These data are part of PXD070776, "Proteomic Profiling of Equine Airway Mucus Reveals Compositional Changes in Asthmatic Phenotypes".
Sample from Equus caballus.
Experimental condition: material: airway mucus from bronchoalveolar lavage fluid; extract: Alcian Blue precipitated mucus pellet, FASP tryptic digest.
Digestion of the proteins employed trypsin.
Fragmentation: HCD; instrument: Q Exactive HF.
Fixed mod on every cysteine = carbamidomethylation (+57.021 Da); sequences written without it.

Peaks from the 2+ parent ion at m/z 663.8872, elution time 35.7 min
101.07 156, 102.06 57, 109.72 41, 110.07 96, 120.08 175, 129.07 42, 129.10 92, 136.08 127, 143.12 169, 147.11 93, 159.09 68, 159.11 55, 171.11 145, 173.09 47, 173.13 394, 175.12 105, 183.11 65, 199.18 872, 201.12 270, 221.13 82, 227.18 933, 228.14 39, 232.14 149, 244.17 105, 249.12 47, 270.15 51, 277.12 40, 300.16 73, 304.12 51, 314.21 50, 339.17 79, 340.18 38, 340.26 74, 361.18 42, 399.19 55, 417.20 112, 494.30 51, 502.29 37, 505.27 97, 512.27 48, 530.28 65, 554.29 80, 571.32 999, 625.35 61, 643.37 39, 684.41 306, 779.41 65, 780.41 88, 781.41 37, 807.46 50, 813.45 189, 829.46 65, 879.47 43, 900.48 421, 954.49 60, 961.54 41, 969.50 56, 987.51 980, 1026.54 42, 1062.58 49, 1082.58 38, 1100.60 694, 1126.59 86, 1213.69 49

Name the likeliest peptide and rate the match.
LLLSSEIPIEGR, probability 99%

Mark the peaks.
m/z 175.12: y1+ +R
m/z 232.14: y2+ +G
m/z 361.18: y3+ +E
m/z 571.32: y5+ +PI
m/z 684.41: y6+ +I
m/z 813.45: y7+ +E
m/z 900.48: y8+ +S
m/z 987.51: y9+ +S
m/z 1100.60: y10+ +L
m/z 1213.69: y11+ +L
m/z 227.18: b2+ +LL
m/z 340.26: b3+ +L
m/z 643.37: b6+ +SSE
m/z 554.29: y5-NH3+
m/z 969.50: y9-H2O+
m/z 625.35: b6-H2O+
m/z 199.18: a2+
m/z 173.13: int(LS-CO)
m/z 183.11: int(LS-H2O)
m/z 201.12: int(LS)
m/z 300.16: int(IEG)
m/z 304.12: int(SSE)
m/z 314.21: int(LLS)
m/z 417.20: int(LSSE)
m/z 102.06: immonium E

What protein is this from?
Adipocyte plasma membrane-associated protein (APMAP, F7CSZ7), residues 180 to 191.